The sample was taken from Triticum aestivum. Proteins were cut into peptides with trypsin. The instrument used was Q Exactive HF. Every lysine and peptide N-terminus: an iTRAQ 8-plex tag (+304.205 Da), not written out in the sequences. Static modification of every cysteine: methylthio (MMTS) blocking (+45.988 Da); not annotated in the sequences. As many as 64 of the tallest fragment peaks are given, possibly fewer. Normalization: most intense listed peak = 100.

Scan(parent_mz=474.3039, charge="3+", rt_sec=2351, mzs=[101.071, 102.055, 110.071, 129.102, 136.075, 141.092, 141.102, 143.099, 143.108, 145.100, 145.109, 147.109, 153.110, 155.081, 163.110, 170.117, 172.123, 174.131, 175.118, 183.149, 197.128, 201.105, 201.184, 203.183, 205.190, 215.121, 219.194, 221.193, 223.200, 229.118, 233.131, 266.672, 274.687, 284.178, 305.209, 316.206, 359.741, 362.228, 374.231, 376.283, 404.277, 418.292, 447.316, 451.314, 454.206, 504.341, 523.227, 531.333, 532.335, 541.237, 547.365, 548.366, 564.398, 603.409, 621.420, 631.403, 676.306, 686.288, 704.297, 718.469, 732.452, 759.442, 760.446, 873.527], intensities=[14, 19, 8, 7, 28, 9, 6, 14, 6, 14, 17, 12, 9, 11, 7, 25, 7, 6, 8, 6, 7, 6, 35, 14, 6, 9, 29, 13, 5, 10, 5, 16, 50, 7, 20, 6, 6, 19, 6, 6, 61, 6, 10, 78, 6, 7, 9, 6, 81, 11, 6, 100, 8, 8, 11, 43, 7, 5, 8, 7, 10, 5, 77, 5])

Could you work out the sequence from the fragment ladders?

Precursor (3+) at m/z 474.3039: neutral mass 1419.890 Da.

With a proton (1.007) as the starting point, the b ladder from the N-terminus reads:
b1 404.277: +403.270 = V with the terminal +304.21
b2 532.335: +128.058 = Q
b3 631.403: +99.068 = V
b4 760.446: +129.043 = E
b5 873.527: +113.081 = L/I
Whole peptide (MH+, less water) minus the last b ion: 529.36 = a gap that may be K(+304.21) + P (this step gives no order)

From these steps alone: VQVEL(529.36 Da). Read L as L or I.

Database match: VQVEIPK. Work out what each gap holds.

PK[+304.2054] weighs 529.353, for the gap of 529.36.
Total: 1419.891 Da calculated, 1419.890 Da from the precursor.

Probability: 0.99
Ion assignments:
ion	m/z
Q immonium	101.071
E immonium	102.055
internal VE	229.118
y2^2	274.687
cleaved tag	305.209
a1	376.283
b1	404.277
y1	451.314
a2	504.341
b2	532.335
y2	548.366
a3	603.409
b3	631.403
a4	732.452
b4	760.446
b5	873.527